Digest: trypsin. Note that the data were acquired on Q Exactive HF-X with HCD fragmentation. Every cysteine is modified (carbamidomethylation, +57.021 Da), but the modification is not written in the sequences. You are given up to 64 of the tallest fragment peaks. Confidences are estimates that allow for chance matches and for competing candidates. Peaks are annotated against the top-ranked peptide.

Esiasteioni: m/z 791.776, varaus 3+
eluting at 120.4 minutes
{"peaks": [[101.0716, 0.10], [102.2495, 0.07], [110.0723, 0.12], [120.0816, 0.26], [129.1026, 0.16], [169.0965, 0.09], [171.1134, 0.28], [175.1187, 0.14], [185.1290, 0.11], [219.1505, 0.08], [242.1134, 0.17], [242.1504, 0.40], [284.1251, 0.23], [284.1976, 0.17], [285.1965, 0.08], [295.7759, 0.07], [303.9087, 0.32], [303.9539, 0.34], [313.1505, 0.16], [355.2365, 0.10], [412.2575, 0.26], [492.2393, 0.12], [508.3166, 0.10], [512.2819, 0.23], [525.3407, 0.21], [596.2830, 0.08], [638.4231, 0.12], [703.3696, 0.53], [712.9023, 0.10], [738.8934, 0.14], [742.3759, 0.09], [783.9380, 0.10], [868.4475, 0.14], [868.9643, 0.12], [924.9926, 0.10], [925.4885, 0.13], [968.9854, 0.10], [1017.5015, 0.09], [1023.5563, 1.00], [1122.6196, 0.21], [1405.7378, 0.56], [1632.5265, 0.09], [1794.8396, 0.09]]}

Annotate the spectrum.
imm Q at 101.07; imm H at 110.07; int AP at 169.10; b2 at 171.11; y1 at 175.12; int AL at 185.13; int LQ at 242.15; int PAD at 284.13; b3 at 284.20; int LQL at 355.24; b4 at 412.26; y3 at 492.24; b5-NH3 at 508.32; y8^2+ at 512.28; b5 at 525.34; b6 at 638.42; y12^2+ at 703.37; y13^2+ at 738.89; y5 at 742.38; y16^2+ at 868.45; y17^2+ at 924.99; y17^2+ iso1 at 925.49; y8 at 1023.56; y9 at 1122.62; y12 at 1405.74

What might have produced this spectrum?
AVLQLLGTTAPADVPALLHWMR
Reliability: firm, 99%
Lower-ranked matches: -

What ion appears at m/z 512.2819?
m/z 512.2819 represents y8^2+, namely the last 8 residues (PALLHWMR), charge 2+.

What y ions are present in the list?
y1, y3, y5, y8, y9, y12, y13, y16 and y17.